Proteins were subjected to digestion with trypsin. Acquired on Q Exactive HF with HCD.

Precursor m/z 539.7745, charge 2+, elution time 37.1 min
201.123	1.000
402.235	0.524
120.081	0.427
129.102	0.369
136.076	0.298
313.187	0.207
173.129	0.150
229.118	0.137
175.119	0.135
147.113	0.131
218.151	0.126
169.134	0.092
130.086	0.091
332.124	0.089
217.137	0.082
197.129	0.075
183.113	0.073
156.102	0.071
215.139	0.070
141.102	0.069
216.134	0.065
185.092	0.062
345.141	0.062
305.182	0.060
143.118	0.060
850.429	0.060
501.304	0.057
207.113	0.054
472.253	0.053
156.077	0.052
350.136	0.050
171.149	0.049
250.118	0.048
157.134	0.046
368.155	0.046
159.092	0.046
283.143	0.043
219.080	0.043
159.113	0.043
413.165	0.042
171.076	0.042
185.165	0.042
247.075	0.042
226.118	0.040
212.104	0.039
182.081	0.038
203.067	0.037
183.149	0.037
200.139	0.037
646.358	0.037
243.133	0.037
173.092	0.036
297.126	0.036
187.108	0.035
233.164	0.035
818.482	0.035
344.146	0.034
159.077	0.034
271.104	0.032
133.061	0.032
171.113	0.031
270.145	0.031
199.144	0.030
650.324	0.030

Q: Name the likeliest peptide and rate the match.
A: DIDSFVPSKA
Match confidence: 99%
Not ruled out: none

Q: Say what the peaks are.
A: a2 at 201.123 | y4 at 402.235 | F immonium at 120.081 | int. PSK at 313.187 | b2 at 229.118 | y2 at 218.151 | int. VP-CO at 169.134 | int. DSF-H2O at 332.124 | int. VP at 197.129 | int. SK at 216.134 | int. PS at 185.092 | y3 at 305.182 | y8 at 850.429 | y5 at 501.304 | int. DSF at 350.136 | b4-H2O at 413.165 | int. DS at 203.067 | y2-H2O at 200.139 | b3 at 344.146

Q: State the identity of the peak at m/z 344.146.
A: Peak m/z 344.146 -> b3: the first 3 residues (DID), charge 1+.

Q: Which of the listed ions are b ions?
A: b2 and b3.

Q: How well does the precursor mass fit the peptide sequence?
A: The deviation from the calculated m/z of 539.7744 is +0.2 ppm.